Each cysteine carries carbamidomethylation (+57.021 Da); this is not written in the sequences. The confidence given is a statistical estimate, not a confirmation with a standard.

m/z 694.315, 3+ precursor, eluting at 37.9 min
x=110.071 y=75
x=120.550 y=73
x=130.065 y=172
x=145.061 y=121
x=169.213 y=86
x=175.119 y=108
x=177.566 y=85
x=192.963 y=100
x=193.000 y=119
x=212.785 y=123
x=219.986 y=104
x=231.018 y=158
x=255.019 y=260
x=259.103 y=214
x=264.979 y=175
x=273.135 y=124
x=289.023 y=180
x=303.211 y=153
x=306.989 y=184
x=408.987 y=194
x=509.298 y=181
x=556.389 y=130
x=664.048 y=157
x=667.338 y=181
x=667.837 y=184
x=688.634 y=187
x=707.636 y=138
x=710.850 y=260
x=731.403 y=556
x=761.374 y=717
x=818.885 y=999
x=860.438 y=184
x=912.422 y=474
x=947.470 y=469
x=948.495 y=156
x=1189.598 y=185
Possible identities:
1) SGNWDTSGSELSEGELEKR - very strong, 99%
Modified residues: none; Chemical formula: C85H133N25O36; Calculated mass: 2079.9345 Da; Intensity explained: 57%; Neutral mass: 2079.923 Da
Ion assignments: 818.885 (y15^2+); 761.374 (y14^2+); 731.403 (y6); 947.470 (y8); 710.850 (y13^2+); 259.103 (b3); 688.634 (p-NH3^3+); 1189.598 (y10); 667.837 (y12^2+ isotope); 860.438 (y7); 667.338 (y12^2+); 303.211 (y2); 145.061 (b2); 175.119 (y1)

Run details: Source species: Homo sapiens. MS2 fragmentation method: HCD.